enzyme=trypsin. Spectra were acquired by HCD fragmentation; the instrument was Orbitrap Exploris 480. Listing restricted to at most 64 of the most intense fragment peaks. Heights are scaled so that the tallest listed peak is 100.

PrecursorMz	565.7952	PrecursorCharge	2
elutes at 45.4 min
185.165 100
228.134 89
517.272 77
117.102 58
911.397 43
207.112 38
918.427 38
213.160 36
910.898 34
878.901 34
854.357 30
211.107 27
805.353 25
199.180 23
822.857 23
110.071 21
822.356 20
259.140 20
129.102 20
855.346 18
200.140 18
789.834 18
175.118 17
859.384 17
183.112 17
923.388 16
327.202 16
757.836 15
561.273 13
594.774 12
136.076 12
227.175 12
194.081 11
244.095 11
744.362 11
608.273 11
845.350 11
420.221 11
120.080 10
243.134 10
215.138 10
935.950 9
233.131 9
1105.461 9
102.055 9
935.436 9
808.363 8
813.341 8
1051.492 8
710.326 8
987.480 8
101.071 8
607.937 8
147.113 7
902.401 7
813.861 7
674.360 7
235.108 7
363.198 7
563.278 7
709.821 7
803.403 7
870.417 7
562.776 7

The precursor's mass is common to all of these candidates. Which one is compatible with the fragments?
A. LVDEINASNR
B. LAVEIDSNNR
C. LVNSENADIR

LVDEINASNR, candidate A. Tally of matched b and y ions: 6 for A, 1 for B and 4 for C.

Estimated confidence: 99%
What each peak is: a2 185.165, y8 918.427, b2 213.160, y1 175.118, y5 561.273, Imm-E 102.055, y6 674.360, y7 803.403
Further peaks fit a co-eluting peptide: VQVILEC(+57.02)TEHKDSGM(+15.99)PGTSR, 4+, precursor 565.77. Ions: b2 228.134, b3 327.202, y3 363.198, y4 420.221, y5 517.272, y8 808.363, y9 923.388